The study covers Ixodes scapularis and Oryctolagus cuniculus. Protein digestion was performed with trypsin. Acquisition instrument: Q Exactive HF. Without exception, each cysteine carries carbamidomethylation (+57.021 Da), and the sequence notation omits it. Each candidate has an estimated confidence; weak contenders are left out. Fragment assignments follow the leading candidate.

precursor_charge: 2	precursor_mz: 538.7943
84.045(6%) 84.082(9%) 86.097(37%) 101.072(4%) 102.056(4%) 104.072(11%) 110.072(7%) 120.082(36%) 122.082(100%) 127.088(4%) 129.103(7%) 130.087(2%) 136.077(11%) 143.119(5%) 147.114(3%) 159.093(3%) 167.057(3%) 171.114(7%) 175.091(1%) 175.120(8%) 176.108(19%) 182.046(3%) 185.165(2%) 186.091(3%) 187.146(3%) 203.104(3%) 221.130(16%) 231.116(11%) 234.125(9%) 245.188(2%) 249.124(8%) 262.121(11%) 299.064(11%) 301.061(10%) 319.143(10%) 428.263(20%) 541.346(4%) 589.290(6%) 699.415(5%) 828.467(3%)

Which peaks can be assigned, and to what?
86.097 (immonium L/I); 120.082 (immonium F); 428.263 (y4); 221.130 (a2); 231.116 (b2-H2O); 249.124 (b2); 175.120 (y1); 84.045 (immonium E-H2O); 699.415 (y7); 102.056 (immonium E); 541.346 (y5); 828.467 (y8)

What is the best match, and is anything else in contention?
FTESAIPGVR
Match confidence: 99%

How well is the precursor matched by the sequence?
Using the theoretical m/z of 538.7904, one obtains an error of +7.3 ppm.

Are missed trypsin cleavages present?
None were missed.

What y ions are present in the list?
y1, y4, y5, y7 and y8.

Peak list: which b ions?
b2.